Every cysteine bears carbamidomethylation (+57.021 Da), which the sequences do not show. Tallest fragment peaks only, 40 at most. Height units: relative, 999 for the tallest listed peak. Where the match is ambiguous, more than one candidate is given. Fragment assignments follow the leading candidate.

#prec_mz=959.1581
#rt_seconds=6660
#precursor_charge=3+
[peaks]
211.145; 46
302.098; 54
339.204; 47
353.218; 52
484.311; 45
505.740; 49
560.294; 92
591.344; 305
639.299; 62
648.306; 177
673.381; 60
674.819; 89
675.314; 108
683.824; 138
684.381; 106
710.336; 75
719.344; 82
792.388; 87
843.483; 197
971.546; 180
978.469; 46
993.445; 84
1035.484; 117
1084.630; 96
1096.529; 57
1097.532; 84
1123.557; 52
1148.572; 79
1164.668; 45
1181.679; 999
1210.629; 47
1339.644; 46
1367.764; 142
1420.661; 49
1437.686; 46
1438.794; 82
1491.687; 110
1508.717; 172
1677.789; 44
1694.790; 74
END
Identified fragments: 560.294: y4, 673.381: y5 +I, 843.483: y7 +GL, 971.546: y8 +Q, 1084.630: y9 +I, 1181.679: y10 +P, 591.344: y10++, 1367.764: y11 +W, 684.381: y11++, 1438.794: y12 +A, 505.740: b9++, 1123.557: b10 +L, 648.306: b12++ +GD, 683.824: b13++ +A, 1437.686: b14 +A, 719.344: b14++, 1508.717: b15 +A, 1694.790: b16 +W, 993.445: b9-NH3, 639.299: b12-H2O++, 674.819: b13-H2O++, 675.314: b13-NH3++, 1420.661: b14-NH3, 710.336: b14-H2O++, 1491.687: b15-NH3, 211.145: int. PI, 339.204: int. PIQ
Shortlist: {"QIEGHTICALGDAAAWPIQGLITHFR": "probable"}
Mods: only the fixed ones | Molecular formula: C129H199N37O36S | Monoisotopic mass: 2874.4599 Da | Error: -2.6 ppm | Intensity explained: 82% | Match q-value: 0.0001 | Neutral mass: 2874.452 Da | Order not fixed by the main ion series: Q1-A9, G11-D12, G20-L21, T23-R26

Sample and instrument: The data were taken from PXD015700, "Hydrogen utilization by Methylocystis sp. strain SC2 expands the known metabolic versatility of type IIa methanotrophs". Sample origin: Methylocystis hydrogenophila. Recorded for this sample: strain: SC2; material: cells. Digest: trypsin. Acquired on Q Exactive.